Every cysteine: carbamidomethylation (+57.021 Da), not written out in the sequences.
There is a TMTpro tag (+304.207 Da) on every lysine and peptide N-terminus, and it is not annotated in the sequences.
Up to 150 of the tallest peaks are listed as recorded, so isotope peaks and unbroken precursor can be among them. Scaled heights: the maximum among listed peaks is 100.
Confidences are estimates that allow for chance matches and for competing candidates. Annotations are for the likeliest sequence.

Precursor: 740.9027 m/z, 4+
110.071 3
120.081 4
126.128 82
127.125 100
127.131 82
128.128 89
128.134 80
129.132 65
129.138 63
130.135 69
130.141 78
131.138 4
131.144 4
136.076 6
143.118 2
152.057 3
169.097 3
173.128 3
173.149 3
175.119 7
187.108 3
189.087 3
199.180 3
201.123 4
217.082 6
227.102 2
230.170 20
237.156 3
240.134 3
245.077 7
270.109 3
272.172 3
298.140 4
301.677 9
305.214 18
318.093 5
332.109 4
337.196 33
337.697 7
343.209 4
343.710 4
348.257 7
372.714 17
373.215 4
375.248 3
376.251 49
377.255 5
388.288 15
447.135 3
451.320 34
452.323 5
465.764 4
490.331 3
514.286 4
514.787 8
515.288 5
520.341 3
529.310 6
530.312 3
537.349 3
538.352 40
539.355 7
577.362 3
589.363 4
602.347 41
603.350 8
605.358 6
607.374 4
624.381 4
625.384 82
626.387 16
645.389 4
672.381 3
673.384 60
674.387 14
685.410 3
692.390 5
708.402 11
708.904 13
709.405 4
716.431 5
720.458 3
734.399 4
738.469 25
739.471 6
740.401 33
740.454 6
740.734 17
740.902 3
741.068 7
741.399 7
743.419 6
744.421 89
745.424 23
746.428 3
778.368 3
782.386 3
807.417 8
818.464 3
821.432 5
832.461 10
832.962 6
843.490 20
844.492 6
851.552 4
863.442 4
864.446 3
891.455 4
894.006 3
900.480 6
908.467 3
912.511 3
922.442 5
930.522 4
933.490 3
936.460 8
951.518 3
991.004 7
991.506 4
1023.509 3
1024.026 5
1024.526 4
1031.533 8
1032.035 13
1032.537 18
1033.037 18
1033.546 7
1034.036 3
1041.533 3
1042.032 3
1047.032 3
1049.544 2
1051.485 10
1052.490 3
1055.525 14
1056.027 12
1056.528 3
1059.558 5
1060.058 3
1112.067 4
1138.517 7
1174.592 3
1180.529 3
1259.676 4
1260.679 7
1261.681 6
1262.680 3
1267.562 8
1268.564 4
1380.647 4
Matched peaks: 451.32 is y1 +K; 538.35 is y2 +S; 625.38 is y3 +S; 738.47 is y4 +L; 851.55 is y5 +L; 894.01 is y11^2; 951.52 is y12^2 +D; 376.25 is b1 +A; 602.35 is b3 +PE; 673.38 is b4 +A; 744.42 is b5 +A; 843.49 is b6 +V; 930.52 is b7 +S; 1059.56 is b8 +E; 1174.59 is b9 +D; 832.46 is b11^2 +GK; 933.49 is b13^2 +SD; 991.00 is b14^2 +D; 1055.53 is b15^2 +E; 1112.07 is b16^2 +L; 520.34 is y2-18; 607.37 is y3-18; 720.46 is y4-18; 912.51 is b7-18; 348.26 is a1; 645.39 is a4; 716.43 is a5; 740.90 is precursor^4; 169.10 is VS-18 internal; 173.13 is LS-28 internal; 187.11 is VS internal; 189.09 is SE-28 internal; 201.12 is LS internal; 217.08 is SE internal; 227.10 is PE internal; 245.08 is ED internal; 298.14 is PEA internal; 318.09 is SDD internal; 332.11 is SED internal; 447.14 is SDDE internal; 490.33 is GK internal; 577.36 is GKS internal; 605.36 is DGK internal; 692.39 is DGKS internal; 734.40 is EDGK internal; 305.21 is intact tag; 126.13 is reporter ion; 127.13 is reporter ion; 127.13 is reporter ion; 128.13 is reporter ion; 128.13 is reporter ion; 129.13 is reporter ion; 129.14 is reporter ion; 130.14 is reporter ion; 130.14 is reporter ion; 131.14 is reporter ion; 131.14 is reporter ion; 377.26 is b1 isotope; 452.32 is y1 isotope; 539.36 is y2 isotope; 603.35 is b3 isotope; 626.39 is y3 isotope; 674.39 is b4 isotope; 739.47 is y4 isotope; 745.42 is b5 isotope; 746.43 is b5 2nd isotope; 832.96 is b11^2 isotope; 844.49 is b6 isotope; 991.51 is b14^2 isotope; 1056.03 is b15^2 isotope; 1056.53 is b15^2 2nd isotope
Peptide candidates: {"APEAAVSEDGKSDDELLSSK": "99%"}
Mods: only the fixed ones
Chemical formula: C108[13C]21H213N25[15N]6O46
Calculated monoisotopic mass: 2959.5808 Da
Matched intensity: 74%
Backbone bonds with an ion: 16 of 19
From protein: Neuron navigator 1 (NAV1, Q8NEY1)
Measured neutral mass: 2959.582 Da
Order not fixed by the main ion series: P2-E3, G10-K11, S12-D13

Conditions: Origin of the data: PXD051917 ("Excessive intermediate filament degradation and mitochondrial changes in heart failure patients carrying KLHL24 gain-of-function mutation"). Sample source (organism): Homo sapiens. Peptides were produced with trypsin as the protease. Mass spectrometer Orbitrap Exploris 480, fragmentation HCD.